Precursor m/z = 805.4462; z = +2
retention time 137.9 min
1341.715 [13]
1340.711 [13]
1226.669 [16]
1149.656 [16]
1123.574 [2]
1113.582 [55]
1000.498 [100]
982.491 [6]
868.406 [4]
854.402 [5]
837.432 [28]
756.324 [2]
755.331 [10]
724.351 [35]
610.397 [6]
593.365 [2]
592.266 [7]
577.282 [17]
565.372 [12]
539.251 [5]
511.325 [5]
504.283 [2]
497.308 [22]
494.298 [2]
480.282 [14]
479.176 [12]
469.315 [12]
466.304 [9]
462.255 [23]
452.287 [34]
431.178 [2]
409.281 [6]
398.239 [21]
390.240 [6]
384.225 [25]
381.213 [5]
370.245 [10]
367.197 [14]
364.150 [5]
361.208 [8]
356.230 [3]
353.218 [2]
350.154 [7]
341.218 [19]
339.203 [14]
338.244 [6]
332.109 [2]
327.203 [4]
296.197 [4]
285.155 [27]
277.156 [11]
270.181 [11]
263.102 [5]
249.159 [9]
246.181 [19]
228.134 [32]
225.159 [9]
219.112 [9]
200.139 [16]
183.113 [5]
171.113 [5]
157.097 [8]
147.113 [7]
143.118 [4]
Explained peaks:
* 143.118 = int GL-CO
* 147.113 = y(1)+
* 157.097 = b(2)+
* 171.113 = int GL
* 200.139 = int LN-CO
* 228.134 = int LN
* 246.181 = y(2)+
* 249.159 = int IY-CO
* 263.102 = int FD
* 270.181 = b(3)+
* 277.156 = int IY
* 285.155 = int GLN
* 332.109 = int DTD
* 341.218 = int LNL
* 356.230 = a(4)+
* 361.208 = y(3)+
* 364.150 = int FDT
* 367.197 = b(4)-NH3+
* 384.225 = b(4)+
* 390.240 = int LIY
* 398.239 = int GLNL
* 431.178 = int DTDV
* 462.255 = y(4)+
* 469.315 = a(5)+
* 479.176 = int FDTD
* 480.282 = b(5)-NH3+
* 497.308 = b(5)+
* 504.283 = int NLIY
* 539.251 = int YLFD
* 577.282 = y(5)+
* 593.365 = b(6)-NH3+
* 610.397 = b(6)+
* 724.351 = y(6)+
* 837.432 = y(7)+
* 982.491 = y(8)-H2O+
* 1000.498 = y(8)+
* 1113.582 = y(9)+
* 1226.669 = y(10)+
* 1340.711 = y(11)+
* 1341.715 = y(11)+ 13C
Sequence: VGLNLIYLFDTDVK 99%
PTMs: none
Elemental formula: C76H120N16O22
Explained intensity: 77%
Backbone bonds with an ion: 12 of 13
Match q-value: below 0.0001
Source protein: Uncharacterized protein (Bd1797, Q6MM47)
Residues: 356-369
Taxon: Bdellovibrio bacteriovorus
Residues the ladder does not order: V1-G2

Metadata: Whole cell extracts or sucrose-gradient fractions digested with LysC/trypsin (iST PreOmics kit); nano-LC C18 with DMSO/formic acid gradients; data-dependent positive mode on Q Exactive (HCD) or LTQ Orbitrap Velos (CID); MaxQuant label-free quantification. The digesting enzyme was trypsin. These are HCD spectra.